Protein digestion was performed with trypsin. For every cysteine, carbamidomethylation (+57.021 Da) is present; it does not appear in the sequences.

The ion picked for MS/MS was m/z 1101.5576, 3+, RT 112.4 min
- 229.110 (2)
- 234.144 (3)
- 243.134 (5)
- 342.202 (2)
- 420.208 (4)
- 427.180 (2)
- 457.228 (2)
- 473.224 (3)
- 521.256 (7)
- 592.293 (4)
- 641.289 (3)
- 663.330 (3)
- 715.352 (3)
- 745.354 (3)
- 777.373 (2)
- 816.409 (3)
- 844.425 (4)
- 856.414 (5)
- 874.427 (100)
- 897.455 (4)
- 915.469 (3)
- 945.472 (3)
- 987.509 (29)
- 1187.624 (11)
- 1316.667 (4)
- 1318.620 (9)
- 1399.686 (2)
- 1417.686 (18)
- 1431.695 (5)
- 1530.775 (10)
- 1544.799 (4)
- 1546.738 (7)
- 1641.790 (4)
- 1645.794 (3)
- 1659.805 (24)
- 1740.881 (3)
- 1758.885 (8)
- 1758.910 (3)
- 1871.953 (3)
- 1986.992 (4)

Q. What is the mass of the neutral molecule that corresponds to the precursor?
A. Take the m/z, subtract 1.00728, multiply what remains by 3, and you get 3301.651 Da.

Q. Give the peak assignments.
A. 234.144 -> y2, 243.134 -> b2, 342.202 -> int(VLE), 420.208 -> y4, 457.228 -> int(DVLE), 473.224 -> b4, 521.256 -> y5, 592.293 -> y6, 663.330 -> y7, 715.352 -> b6, 777.373 -> y8, 856.414 -> y9-H2O, 874.427 -> y9, 897.455 -> b8-H2O, 915.469 -> b8, 987.509 -> y10, 1187.624 -> y12, 1316.667 -> y13, 1318.620 -> b11, 1399.686 -> b12-H2O, 1417.686 -> b12, 1431.695 -> y14, 1530.775 -> b13, 1641.790 -> b14-H2O, 1659.805 -> b14, 1740.881 -> b15-H2O, 1758.885 -> b15, 1871.953 -> b16, 1986.992 -> b17

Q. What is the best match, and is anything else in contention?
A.
1. IETELETVCKDVLEVLDESLIPNAATGESK (99%)

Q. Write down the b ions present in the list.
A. b2, b4, b6, b8, b11, b12, b13, b14, b15, b16 and b17.

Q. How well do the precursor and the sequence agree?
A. Compared with the calculated m/z (1101.5568), the error amounts to +0.7 ppm.

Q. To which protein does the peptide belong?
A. 14-3-3 domain-containing protein (SMACR_04577, A0A8S9A2I6), residues 69 to 98.